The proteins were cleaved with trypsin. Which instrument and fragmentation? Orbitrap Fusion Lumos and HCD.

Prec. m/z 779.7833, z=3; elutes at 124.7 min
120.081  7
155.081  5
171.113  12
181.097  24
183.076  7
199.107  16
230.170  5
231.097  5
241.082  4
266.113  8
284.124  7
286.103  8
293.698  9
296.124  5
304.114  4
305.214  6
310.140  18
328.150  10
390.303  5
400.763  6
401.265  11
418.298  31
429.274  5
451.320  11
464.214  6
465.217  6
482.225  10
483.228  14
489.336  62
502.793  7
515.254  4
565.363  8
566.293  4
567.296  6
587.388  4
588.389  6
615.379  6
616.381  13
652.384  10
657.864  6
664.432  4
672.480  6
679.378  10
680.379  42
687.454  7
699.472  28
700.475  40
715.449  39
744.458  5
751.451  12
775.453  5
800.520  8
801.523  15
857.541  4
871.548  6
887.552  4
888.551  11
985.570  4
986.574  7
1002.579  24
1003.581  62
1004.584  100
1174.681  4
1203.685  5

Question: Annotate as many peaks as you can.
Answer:
y1 +K[+304.2071] 451.32
y2 +N 565.36
y3 +V 664.43
b1 +[+304.2071]-L 418.30
b5 744.46
b6 +L 857.54
b7 +M[+15.9949] 1004.58
b9 +AV 1174.68
y5-H2O 888.55
b7-H2O 986.57
a1 390.30
intact tag 305.21

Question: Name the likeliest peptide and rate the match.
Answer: [+304.2071]-LTGPALM[+15.9949]AVEQELVNK[+304.2071]
Confidence in the match: 99%
Next best: n/a

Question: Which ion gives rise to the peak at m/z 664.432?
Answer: The ion y3 accounts for m/z 664.432: the last 3 residues (VNK), charge 1+.